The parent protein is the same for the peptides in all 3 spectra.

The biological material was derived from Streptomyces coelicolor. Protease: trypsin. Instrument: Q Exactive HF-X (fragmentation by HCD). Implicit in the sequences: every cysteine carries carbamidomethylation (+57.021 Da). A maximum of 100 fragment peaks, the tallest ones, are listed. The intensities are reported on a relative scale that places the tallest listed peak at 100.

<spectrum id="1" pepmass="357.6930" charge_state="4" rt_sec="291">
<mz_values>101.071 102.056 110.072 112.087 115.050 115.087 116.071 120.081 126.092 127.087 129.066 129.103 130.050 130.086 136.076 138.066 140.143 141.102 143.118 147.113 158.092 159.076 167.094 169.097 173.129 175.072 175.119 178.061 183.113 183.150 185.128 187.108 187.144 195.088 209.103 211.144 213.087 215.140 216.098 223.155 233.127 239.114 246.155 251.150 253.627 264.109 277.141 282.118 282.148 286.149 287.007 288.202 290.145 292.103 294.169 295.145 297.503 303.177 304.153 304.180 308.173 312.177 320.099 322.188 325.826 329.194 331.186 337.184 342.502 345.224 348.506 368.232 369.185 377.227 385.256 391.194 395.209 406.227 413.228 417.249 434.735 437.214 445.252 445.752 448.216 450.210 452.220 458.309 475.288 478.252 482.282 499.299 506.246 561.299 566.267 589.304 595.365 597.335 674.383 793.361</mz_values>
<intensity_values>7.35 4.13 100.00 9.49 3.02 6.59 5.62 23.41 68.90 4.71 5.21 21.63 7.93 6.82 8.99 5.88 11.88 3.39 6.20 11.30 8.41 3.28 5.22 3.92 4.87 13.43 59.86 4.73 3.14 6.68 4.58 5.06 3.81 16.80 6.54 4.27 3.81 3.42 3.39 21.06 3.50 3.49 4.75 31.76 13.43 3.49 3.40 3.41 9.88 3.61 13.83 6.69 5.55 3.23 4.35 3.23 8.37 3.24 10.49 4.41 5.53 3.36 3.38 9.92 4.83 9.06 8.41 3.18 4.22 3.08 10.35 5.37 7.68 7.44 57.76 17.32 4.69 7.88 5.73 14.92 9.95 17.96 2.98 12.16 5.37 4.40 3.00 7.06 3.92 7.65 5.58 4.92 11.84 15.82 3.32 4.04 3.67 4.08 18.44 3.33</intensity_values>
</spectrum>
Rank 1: HLADTHRPDPLR
Estimated confidence: firm
Fragment ions: 175.119 y1, 288.202 y2, 385.256 y3, 597.335 y5, 445.752 y7 2+, 297.503 y7 3+, 331.186 y8 3+, 589.304 y10 2+, 251.150 b2, 322.188 b3, 437.214 b4, 348.506 b9 3+, 158.092 y1-NH3, 368.232 y3-NH3, 304.180 b3-H2O, 223.155 a2, 369.185 internal RPD, 506.246 internal HRPD, 110.072 immonium H, 112.087 immonium R-NH3

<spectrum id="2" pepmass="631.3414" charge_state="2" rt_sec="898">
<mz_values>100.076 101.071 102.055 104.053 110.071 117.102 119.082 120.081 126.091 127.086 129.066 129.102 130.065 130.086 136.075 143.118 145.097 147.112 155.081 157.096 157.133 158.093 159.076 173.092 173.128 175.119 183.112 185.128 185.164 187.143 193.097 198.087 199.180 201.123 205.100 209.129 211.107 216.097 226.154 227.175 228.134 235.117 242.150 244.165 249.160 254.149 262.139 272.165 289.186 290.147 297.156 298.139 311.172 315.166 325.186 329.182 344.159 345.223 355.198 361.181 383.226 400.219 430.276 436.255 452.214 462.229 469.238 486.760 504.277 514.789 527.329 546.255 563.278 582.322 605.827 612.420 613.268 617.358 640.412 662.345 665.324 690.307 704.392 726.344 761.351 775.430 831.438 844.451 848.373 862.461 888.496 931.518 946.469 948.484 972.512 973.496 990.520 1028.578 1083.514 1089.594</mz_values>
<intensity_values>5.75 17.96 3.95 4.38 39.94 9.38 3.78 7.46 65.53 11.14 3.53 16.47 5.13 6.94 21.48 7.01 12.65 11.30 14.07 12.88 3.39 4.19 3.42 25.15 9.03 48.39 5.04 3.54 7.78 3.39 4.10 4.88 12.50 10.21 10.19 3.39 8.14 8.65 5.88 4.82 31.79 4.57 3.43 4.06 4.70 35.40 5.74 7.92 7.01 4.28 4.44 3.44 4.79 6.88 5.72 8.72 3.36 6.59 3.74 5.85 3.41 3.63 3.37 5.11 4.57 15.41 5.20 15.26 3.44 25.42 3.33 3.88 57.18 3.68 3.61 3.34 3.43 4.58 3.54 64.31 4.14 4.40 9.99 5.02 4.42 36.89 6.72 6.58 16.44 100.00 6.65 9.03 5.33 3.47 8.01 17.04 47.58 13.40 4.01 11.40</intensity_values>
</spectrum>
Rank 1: ATVQSLVTTADR
Estimated confidence: firm
Fragment ions: 175.119 y1, 290.147 y2, 361.181 y3, 462.229 y4, 563.278 y5, 662.345 y6, 775.430 y7, 862.461 y8, 990.520 y9, 1089.594 y10, 173.092 b2, 400.219 b4, 158.093 y1-NH3, 344.159 y3-NH3, 546.255 y5-NH3, 844.451 y8-H2O, 972.512 y9-H2O, 973.496 y9-NH3, 486.760 y9-H2O 2+, 155.081 b2-H2O, 254.149 b3-H2O, 469.238 b5-H2O, 582.322 b6-H2O, 145.097 a2, 244.165 a3, 173.128 internal TV-CO, 183.112 internal TV-H2O, 198.087 internal QS-H2O, 201.123 internal TV, 216.097 internal QS, 228.134 internal VQ, 297.156 internal VQS-H2O, 311.172 internal TVQ-H2O, 315.166 internal VQS, 329.182 internal TVQ, 101.071 immonium Q

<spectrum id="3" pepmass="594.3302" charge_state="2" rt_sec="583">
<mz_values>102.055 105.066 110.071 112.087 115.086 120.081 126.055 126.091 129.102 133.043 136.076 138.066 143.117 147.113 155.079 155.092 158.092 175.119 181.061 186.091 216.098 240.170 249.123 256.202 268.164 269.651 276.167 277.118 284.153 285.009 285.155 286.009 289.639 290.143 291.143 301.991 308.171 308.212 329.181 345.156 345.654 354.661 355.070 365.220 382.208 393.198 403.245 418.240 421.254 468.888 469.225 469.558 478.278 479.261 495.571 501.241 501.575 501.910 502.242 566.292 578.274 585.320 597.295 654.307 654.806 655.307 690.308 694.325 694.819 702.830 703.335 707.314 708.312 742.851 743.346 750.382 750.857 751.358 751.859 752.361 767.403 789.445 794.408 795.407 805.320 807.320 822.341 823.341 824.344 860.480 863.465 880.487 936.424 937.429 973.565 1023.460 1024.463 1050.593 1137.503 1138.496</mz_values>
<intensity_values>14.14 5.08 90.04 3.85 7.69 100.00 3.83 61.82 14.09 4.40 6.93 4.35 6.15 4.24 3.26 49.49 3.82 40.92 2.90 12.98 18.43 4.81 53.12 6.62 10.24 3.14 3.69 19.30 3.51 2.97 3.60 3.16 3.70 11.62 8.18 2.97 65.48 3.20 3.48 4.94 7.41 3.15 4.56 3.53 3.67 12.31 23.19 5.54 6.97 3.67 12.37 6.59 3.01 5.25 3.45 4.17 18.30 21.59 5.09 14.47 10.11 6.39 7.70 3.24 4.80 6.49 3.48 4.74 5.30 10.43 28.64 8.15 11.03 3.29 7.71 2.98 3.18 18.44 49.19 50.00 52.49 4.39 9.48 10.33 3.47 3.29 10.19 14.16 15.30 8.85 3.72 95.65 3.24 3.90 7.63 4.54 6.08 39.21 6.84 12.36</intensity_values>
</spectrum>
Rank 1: HK(ac)IGLGYTTR
Estimated confidence: firm
Fragment ions: 175.119 y1, 276.167 y2, 597.295 y5, 767.403 y7, 880.487 y8, 1050.593 y9, 308.171 b2, 421.254 b3, 478.278 b4, 158.092 y1-NH3, 750.382 y7-NH3, 863.465 y8-NH3, 291.143 b2-NH3, 403.245 b3-H2O, 585.320 parent-H2O 2+, 110.071 immonium H, 112.087 immonium R-NH3, 126.091 immonium K(ac)-NH3, 136.076 immonium Y, 143.117 immonium K(ac)

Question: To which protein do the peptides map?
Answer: Secreted protein (SCO6276, Q93S13).

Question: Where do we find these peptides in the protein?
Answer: ATVQSLVTTADR (138-149), HKIGLGYTTR (199-208), HLADTHRPDPLR (343-354).

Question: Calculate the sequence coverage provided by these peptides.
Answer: 34 of 440 residues (8%).